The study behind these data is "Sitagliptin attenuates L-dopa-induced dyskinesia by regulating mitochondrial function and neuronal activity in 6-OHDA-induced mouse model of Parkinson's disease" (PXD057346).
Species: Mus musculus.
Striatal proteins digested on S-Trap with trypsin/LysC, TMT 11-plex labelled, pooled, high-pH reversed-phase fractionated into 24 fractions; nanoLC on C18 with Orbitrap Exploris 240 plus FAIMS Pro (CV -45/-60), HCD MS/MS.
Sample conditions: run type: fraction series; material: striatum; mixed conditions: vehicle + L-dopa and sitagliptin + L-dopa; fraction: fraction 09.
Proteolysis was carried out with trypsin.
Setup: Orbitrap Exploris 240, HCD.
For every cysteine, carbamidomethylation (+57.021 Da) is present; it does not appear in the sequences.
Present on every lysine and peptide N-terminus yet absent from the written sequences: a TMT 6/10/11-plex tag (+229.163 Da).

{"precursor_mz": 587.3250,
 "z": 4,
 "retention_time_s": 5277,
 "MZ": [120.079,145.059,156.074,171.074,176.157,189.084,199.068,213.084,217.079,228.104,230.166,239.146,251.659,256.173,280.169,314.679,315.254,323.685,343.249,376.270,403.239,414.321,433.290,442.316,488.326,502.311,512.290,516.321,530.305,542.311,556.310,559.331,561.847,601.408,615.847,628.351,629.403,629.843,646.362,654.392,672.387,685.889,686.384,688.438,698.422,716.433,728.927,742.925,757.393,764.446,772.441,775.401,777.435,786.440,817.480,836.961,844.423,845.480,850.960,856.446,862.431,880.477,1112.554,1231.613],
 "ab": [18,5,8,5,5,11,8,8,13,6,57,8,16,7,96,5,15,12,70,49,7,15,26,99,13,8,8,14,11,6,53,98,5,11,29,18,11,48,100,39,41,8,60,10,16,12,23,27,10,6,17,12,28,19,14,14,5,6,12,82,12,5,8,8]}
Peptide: LVPDSDVRFLLSESGS[Dehydrated]GK
Estimated confidence: highly likely
Precursor error: -12.2 ppm
Share of listed intensity explained: 79%
Backbone bonds with an ion: 14 of 17
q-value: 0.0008
Protein match: Hexokinase-1 (Hk1, P17710)
Protein positions: 490-507
Species: Mus musculus
Observed mass: 2345.271 Da
Fragment matches: 120.079: imm. F, 145.059: internal SG, 189.084: internal SE-CO, 199.068: internal SE-H2O, 213.084: internal PD, 217.079: internal SE, 230.166: tag ion, 251.659: y3++, 256.173: internal VR, 280.169: y4++, 314.679: y5-H2O++, 315.254: a1, 323.685: y5++, 343.249: b1, 376.270: y1, 403.239: internal VRF, 414.321: a2, 433.290: y2, 442.316: b2, 502.311: y3, 516.321: internal VRFL, 556.310: b8++, 559.331: y4, 628.351: y5-H2O, 629.843: b9++, 646.362: y5, 654.392: b4, 686.384: b10++, 742.925: b11++, 757.393: y6-H2O, 775.401: y6, 777.435: b12-H2O++, 786.440: b12++, 844.423: y7-H2O, 850.960: b13++, 856.446: b6, 862.431: y7